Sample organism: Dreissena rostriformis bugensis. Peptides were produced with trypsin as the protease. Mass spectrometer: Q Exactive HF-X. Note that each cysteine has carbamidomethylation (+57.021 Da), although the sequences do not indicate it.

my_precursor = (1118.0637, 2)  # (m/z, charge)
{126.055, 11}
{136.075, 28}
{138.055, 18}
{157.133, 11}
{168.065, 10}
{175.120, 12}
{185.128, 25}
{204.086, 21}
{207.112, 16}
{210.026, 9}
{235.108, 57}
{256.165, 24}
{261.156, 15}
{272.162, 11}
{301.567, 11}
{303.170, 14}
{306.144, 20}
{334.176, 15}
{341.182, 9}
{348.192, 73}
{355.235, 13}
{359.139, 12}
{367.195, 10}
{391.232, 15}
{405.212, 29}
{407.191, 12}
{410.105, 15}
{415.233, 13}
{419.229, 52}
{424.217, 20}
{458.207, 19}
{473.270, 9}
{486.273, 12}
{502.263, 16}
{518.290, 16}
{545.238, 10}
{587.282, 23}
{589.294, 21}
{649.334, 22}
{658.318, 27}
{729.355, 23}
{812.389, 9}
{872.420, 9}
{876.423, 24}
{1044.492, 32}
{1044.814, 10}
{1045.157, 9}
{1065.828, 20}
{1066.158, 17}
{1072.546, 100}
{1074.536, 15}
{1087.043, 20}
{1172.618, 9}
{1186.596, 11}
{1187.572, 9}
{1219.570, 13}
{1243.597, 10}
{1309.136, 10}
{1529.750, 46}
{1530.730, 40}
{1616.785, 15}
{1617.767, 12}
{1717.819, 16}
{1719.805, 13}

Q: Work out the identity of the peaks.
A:
261.16,y2
424.22,y3
587.28,y4
658.32,y5
729.36,y6
876.42,y7
1072.55,y9
1529.75,y13
1616.79,y14
1717.82,y15
235.11,b2
348.19,b3
419.23,b4
407.19,y3-17
207.11,a2
391.23,a4
157.13,internal-AI-28
185.13,internal-AI
256.17,internal-AIA
272.16,internal-AVT
306.14,internal-AAY
355.24,internal-AIAV
359.14,internal-PTC
415.23,internal-PVFA
458.21,internal-PTCV
486.27,internal-PVFAA
649.33,internal-PVFAAY
136.08,immonium Y

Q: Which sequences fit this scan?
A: YAIAVTSPTCVPVFAAYYNK
Confidence in the match: confident, 99%
Close rivals: none